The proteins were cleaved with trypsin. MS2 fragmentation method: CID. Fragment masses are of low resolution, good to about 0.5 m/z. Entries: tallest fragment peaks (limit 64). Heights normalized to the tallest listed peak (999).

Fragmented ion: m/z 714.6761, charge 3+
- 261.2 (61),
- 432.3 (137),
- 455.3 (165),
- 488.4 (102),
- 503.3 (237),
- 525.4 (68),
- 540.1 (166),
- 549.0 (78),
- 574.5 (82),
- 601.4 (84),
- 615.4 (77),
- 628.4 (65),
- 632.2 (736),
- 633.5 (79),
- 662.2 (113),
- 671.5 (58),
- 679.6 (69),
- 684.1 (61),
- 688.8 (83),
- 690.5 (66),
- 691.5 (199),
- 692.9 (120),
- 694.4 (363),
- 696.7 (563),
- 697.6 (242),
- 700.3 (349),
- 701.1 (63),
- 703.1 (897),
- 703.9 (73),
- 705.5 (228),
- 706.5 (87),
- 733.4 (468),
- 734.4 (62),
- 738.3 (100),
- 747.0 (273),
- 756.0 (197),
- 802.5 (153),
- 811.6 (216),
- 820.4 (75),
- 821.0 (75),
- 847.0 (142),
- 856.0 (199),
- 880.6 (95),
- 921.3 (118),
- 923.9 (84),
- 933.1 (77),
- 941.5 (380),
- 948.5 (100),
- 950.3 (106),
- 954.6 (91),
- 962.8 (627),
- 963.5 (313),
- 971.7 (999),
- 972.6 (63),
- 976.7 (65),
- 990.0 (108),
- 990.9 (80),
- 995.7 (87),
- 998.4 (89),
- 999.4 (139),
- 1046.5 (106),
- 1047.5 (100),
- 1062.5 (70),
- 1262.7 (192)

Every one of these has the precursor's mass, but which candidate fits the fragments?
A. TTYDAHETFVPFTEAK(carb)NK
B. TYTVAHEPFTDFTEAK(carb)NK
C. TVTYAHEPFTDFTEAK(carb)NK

C; TVTYAHEPFTDFTEAK(carb)NK. Ion types: b and y; matched: 13 for A, 18 for B and 20 for C.

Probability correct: 90%
Fragment assignments:
261.2: y2
432.3: y3
503.3: y4
549.0: y9 2+
574.5: b10 2+
615.4: y5-NH3
632.2: y5 or b11 2+
696.7: b12-H2O 2+
705.5: b12 2+
733.4: y6
734.4: y6 iso1
747.0: b13-H2O 2+
756.0: b13 2+
802.5: b7
811.6: b14-H2O 2+
820.4: b14 2+
847.0: b15-H2O 2+
856.0: b15 2+
880.6: y7
921.3: y15 2+
941.5: b16 2+
971.7: y16 2+
995.7: y8
998.4: b17 2+
1046.5: b9
1262.7: b11